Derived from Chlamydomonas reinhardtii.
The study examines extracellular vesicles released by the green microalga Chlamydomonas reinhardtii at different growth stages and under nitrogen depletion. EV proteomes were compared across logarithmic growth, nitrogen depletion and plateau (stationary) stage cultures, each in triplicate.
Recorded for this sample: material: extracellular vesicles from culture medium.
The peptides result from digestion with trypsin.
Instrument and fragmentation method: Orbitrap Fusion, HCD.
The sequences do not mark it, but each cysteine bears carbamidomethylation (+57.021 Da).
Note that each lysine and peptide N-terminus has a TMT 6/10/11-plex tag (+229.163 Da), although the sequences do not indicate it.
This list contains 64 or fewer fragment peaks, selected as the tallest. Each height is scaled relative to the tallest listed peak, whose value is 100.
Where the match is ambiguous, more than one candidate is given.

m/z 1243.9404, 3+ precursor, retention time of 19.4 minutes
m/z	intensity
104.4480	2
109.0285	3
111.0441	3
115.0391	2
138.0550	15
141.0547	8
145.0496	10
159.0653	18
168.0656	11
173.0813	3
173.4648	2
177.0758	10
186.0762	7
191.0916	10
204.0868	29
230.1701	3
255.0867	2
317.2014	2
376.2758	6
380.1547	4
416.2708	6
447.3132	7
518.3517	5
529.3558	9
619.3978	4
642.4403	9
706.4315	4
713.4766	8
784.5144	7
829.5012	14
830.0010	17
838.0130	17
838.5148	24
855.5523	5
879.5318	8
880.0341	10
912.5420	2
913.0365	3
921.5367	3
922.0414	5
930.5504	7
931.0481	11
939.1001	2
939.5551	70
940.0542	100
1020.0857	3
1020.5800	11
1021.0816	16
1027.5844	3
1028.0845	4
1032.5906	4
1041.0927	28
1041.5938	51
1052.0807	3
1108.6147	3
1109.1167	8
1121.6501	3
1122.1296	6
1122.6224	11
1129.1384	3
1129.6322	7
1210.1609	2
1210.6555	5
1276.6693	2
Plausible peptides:
* SVIIAAANSTAAK carrying about 2054 Da of N-glycan of unsettled composition, taking the precursor as the M+1 isotope peak	0.90
Precursor neutral mass: 3728.799 Da
Explained peaks:
ion	m/z
Y1++ isotope	940.05
Y1++	939.56
Y2++ isotope	1041.59
HexNAc oxonium	204.09
Y2++	1041.09
Y0++ isotope	838.51
Y0++	838.01
HexNAc fragment oxonium	138.06
HexNAc-2H2O oxonium	168.07
b4+	642.44
b3+	529.36
b5+	713.48
y2+	447.31
b6+	784.51
HexNAc-H2O oxonium	186.08
y1+	376.28
b2+	416.27
y3+	518.35
b7+	855.55
y4+	619.40
y5+	706.43
tag ion	230.17
b1+	317.20